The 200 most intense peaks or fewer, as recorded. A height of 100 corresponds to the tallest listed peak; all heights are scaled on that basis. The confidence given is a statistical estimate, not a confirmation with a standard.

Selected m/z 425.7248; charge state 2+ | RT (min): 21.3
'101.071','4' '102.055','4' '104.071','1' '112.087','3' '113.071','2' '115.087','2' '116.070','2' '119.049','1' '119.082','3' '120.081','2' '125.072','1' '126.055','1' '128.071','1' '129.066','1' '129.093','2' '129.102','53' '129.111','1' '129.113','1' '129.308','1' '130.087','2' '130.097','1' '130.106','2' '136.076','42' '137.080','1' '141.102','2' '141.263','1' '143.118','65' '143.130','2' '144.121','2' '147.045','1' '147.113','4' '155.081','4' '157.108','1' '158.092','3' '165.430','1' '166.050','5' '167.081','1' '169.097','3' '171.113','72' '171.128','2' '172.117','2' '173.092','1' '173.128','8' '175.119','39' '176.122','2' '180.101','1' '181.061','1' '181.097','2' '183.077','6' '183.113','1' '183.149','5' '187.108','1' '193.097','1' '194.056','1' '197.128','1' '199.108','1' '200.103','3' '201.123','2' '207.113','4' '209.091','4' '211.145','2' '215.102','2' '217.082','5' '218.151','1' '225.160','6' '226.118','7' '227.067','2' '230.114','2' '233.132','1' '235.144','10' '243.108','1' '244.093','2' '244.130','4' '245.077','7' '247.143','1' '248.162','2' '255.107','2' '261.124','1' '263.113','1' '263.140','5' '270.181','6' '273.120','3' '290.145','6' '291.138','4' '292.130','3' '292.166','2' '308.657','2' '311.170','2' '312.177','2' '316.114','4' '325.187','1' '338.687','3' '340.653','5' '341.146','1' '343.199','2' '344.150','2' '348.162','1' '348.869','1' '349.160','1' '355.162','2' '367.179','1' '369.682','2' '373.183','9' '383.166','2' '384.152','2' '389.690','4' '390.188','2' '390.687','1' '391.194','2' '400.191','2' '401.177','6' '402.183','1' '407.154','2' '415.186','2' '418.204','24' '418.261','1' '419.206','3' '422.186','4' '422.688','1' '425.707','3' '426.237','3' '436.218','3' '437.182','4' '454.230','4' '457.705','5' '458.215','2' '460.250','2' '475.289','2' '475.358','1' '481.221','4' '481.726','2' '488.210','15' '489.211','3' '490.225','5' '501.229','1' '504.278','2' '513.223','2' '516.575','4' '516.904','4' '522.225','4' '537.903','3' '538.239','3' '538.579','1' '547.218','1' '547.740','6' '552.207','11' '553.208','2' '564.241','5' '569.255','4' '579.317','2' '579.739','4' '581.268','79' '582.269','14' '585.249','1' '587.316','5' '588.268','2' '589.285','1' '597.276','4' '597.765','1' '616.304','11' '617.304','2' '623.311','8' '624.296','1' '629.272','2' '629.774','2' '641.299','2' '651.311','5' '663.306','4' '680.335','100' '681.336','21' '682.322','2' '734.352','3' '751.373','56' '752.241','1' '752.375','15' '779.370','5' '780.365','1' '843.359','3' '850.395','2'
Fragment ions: 175.119 -> y1+; 290.145 -> y2+; 418.204 -> y3+; 581.268 -> y4+; 291.138 -> y4++; 680.335 -> y5+; 751.373 -> y6+; 171.113 -> b2+; 270.181 -> b3+; 157.108 -> y1-H2O+; 158.092 -> y1-NH3+; 273.120 -> y2-NH3+; 400.191 -> y3-H2O+; 401.177 -> y3-NH3+; 564.241 -> y4-NH3+; 663.306 -> y5-NH3+; 734.352 -> y6-NH3+; 143.118 -> a2+; 235.144 -> int(VY-CO); 244.093 -> int(QD); 263.140 -> int(VY); 292.130 -> int(YQ); 407.154 -> int(YQD); 101.071 -> Imm-Q; 112.087 -> Imm-R-NH3; 129.113 -> Imm-R; 136.076 -> Imm-Y; 137.080 -> Imm-Y 13C; 144.121 -> a2+ 13C; 172.117 -> b2+ 13C; 176.122 -> y1+ 13C; 402.183 -> y3-NH3+ 13C; 419.206 -> y3+ 13C; 582.269 -> y4+ 13C; 681.336 -> y5+ 13C; 752.375 -> y6+ 13C
Shortlist: {"VAVYQDR": "99%"}
Formula: C37H59N11O12; Calculated monoisotopic mass: 849.4345 Da; Error: +0.7 ppm; Bonds covered: 6 of 6; Protein: Single-stranded DNA-binding protein (AXG93_1390s1230, A0A176W7U1); Residues: 169-175; Observed mass: 849.435 Da; Stretches of unproven order: none

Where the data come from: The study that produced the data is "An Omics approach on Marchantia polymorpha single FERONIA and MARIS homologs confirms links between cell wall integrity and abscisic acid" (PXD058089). The specimen is from Marchantia polymorpha. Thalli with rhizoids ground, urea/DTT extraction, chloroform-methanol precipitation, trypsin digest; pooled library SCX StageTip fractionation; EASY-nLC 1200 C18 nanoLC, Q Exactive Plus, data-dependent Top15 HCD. Experimental condition: run type: fraction series; material: thallus with rhizoids; pooled conditions: Tak-1, Tak-2, Mpfer-1, Mpmri-1; extract: strong cation exchange fractionation; fraction: SCX fraction 6. Cleaved with trypsin. Recorded with HCD fragmentation (instrument: Q Exactive Plus).